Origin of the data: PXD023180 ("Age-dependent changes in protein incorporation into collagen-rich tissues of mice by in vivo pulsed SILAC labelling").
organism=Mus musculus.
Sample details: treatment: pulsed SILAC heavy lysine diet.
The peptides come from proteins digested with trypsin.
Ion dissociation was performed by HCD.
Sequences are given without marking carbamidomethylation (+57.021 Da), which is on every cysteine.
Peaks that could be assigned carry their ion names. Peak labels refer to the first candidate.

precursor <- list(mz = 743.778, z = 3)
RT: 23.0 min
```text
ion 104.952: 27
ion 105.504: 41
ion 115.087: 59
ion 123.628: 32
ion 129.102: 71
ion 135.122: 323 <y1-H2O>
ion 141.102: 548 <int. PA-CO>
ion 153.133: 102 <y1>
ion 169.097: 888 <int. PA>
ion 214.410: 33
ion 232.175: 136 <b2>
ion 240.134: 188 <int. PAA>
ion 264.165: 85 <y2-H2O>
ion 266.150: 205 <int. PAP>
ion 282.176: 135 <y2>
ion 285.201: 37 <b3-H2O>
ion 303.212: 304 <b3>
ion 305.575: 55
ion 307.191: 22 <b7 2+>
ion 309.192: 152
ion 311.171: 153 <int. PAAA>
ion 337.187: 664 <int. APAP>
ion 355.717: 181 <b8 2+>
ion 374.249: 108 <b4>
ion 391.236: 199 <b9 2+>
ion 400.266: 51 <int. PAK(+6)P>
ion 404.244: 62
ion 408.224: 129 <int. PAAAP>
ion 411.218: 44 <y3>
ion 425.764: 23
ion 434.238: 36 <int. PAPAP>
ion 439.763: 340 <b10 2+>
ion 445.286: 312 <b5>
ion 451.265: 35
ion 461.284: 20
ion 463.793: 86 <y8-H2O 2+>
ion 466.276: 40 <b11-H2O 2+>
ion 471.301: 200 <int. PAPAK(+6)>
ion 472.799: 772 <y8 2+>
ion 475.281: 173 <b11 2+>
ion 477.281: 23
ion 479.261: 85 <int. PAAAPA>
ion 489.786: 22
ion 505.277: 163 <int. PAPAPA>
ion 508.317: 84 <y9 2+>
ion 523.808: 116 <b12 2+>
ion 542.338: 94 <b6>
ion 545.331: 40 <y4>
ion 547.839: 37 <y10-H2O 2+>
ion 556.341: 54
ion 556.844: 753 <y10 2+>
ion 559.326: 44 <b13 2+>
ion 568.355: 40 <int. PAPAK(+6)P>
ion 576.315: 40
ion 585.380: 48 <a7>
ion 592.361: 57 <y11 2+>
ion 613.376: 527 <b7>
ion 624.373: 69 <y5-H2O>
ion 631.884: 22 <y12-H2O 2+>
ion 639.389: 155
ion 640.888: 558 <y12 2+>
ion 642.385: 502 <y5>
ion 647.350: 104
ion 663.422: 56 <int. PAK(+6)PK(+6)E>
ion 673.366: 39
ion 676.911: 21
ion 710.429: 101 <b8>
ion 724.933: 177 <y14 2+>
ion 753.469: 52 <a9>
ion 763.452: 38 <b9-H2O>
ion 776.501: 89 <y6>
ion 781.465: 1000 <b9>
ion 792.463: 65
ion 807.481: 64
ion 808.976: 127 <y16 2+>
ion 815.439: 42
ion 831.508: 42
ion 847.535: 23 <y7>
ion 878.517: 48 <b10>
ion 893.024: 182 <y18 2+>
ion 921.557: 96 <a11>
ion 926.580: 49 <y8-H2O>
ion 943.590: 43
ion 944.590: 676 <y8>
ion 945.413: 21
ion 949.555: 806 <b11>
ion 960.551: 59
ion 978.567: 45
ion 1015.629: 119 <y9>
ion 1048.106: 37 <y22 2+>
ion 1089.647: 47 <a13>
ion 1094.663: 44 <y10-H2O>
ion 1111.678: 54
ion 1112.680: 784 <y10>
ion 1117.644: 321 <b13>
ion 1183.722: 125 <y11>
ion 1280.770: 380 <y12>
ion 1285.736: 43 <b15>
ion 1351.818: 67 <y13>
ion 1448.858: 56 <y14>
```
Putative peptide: K(+6)PAAAPAPAPAPAPAPAK(+6)PK(+6)EEK(+6)
Probability correct: 99%
Calculated mass: 2228.3123 Da
Share of listed intensity explained: 91%
Bonds covered: 22 of 22
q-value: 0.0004
Organism: Mus musculus
Neutral mass: 2228.312 Da
Order taken from the database: none